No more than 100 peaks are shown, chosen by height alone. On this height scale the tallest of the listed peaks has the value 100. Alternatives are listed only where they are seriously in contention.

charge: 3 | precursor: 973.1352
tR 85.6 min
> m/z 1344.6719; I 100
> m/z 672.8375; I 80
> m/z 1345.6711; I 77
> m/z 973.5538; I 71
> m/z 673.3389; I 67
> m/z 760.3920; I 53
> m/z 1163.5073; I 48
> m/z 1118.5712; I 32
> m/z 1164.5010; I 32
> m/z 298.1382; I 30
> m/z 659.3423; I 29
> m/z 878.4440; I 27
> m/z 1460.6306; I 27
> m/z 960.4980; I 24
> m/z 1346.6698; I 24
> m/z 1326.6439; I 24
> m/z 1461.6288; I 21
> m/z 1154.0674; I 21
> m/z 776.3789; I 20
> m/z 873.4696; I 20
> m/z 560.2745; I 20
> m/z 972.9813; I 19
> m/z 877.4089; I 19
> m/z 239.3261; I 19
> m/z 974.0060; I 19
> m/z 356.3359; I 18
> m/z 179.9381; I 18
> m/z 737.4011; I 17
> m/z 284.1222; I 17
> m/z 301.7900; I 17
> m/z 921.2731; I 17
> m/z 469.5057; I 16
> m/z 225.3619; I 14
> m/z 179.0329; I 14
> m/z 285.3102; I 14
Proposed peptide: LIDDYGVEEEPAELPEGTSLTVDNK(+27.99)R
Reliability: 40%
Other candidates: none
Neutral mass: 2916.384 Da
Peak identities:
m/z 1344.6719: y12
m/z 672.8375: y12(2+)
m/z 1345.6711: y12 M+1
m/z 673.3389: y12(2+) M+1
m/z 760.3920: y6
m/z 1163.5073: b10
m/z 1118.5712: y10
m/z 1164.5010: b10 M+1
m/z 298.1382: int EPA
m/z 659.3423: y5
m/z 1460.6306: b13
m/z 960.4980: y8
m/z 1346.6698: y12 M+2
m/z 1326.6439: y12-H2O
m/z 1461.6288: b13 M+1
m/z 776.3789: b7
m/z 873.4696: y7
m/z 560.2745: y4
m/z 284.1222: int PEG

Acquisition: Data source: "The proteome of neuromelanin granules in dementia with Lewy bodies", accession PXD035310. The sample is from Homo sapiens. The proteins underwent trypsin digestion. Instrument and fragmentation method: Orbitrap Fusion Lumos, HCD.